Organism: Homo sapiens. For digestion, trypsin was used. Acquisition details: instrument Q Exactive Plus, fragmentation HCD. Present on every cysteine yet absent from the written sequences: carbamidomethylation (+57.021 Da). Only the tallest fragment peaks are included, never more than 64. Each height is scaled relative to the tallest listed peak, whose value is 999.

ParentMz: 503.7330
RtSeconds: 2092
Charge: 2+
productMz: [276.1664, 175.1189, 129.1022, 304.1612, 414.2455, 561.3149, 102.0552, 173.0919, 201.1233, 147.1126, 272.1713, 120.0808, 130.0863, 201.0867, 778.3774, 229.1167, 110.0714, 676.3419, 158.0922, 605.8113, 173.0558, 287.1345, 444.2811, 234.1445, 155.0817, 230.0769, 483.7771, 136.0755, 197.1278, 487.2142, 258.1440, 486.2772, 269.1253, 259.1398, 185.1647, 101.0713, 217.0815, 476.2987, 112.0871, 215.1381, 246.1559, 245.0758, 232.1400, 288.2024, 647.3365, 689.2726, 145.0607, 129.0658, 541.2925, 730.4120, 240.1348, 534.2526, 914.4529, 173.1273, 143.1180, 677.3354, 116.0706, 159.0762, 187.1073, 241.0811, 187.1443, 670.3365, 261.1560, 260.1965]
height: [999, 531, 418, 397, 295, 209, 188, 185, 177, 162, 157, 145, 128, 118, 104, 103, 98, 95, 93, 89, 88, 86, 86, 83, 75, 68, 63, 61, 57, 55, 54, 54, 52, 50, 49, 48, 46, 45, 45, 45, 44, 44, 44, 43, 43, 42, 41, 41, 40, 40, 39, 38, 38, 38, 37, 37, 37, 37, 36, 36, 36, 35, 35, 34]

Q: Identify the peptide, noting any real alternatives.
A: DGGTDFPAAR
Match confidence: firm

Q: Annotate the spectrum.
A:
m/z 175.1189: y_1
m/z 414.2455: y_4
m/z 561.3149: y_5
m/z 120.0808: imm F
m/z 676.3419: y_6
m/z 158.0922: y_1-NH3
m/z 173.0558: b_2
m/z 230.0769: b_3
m/z 112.0871: imm R-NH3
m/z 246.1559: y_2
m/z 145.0607: a_2
m/z 240.1348: PAA internal

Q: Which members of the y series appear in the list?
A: y1, y2, y4, y5 and y6.

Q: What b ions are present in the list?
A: b2 and b3.